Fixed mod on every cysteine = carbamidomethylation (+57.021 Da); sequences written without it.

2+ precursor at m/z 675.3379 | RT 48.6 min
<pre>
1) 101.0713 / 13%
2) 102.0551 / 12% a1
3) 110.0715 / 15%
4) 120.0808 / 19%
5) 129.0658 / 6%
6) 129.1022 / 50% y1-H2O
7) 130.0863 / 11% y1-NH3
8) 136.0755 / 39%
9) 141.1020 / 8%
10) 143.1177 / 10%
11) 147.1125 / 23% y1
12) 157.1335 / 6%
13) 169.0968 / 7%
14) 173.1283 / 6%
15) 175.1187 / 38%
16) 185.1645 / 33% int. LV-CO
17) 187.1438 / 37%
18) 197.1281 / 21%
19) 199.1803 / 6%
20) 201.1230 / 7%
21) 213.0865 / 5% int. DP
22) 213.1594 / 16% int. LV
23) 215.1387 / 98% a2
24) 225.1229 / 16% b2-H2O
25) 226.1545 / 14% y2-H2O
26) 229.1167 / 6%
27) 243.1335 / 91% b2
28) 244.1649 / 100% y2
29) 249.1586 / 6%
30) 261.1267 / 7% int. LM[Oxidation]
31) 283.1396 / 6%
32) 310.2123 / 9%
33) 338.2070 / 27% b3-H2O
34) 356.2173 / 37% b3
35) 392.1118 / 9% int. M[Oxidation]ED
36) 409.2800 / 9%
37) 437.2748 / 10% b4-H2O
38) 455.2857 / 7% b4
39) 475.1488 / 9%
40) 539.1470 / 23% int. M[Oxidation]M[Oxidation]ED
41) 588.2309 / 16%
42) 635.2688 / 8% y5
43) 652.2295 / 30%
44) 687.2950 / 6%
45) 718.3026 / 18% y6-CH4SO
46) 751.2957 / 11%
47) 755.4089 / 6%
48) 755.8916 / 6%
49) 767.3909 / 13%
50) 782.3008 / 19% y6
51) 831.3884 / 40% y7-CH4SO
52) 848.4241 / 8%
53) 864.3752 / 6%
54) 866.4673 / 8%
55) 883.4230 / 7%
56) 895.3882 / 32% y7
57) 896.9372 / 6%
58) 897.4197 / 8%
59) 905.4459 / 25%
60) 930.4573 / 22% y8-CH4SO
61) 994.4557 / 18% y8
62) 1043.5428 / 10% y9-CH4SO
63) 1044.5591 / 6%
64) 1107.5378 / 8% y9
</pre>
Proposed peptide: ELLVLM[Oxidation]M[Oxidation]EDPK
Reliability: near certain
Elemental formula: C58H100N12O20S2; Calculated mass: 1348.6618 Da; Error: -0.4 ppm; Share of listed intensity explained: 63%; Bond coverage: 7 of 10; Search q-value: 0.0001

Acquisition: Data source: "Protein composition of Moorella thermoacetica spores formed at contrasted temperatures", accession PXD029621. Biological source: Moorella thermoacetica ATCC 39073. Digestion of the proteins employed trypsin. Setup: Exactive Plus, HCD.